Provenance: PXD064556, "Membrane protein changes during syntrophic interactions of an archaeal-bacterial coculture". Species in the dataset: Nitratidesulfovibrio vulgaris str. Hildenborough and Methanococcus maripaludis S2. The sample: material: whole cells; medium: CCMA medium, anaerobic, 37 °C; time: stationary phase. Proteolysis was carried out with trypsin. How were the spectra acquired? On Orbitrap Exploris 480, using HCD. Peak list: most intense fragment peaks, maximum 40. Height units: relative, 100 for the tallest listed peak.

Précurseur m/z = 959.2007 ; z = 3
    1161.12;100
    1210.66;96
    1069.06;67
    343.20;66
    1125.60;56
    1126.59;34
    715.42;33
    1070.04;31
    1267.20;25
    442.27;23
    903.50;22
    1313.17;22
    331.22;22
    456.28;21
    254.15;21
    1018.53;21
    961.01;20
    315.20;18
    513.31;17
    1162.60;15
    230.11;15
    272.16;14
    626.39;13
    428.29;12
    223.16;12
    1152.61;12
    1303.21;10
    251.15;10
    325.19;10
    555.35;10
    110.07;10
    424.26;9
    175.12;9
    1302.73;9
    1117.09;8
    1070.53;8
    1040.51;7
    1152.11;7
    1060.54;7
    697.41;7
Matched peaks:
mz,ion
175.12,y1 +R
331.22,y2 +R
715.42,y6
1302.73,y12
903.50,y17^2
961.01,y18^2 +D
1018.53,y19^2 +D
1069.06,y20^2 +T
1125.60,y21^2 +I
1161.12,y22^2 +A
1210.66,y23^2 +V
1267.20,y24^2 +I
272.16,b3 +ISA
343.20,b4 +A
456.28,b5 +I
555.35,b6 +V
626.39,b7 +A
697.41,y6-18
1060.54,y20-17^2
1117.09,y21-17^2
1152.11,y22-18^2
1152.61,y22-17^2
254.15,b3-18
325.19,b4-18
315.20,a4
428.29,a5
230.11,SAA internal
Leading candidate: ISAAIVAITDDSVFVATGSKVDGVIDRR [0.90]
Mods: none
Calculated monoisotopic mass: 2874.5451 Da
Backbone bonds with an ion: 13 of 27
From protein: Ribosomal protein S1, putative (DVU_1469, Q72C15)
Observed mass: 2874.580 Da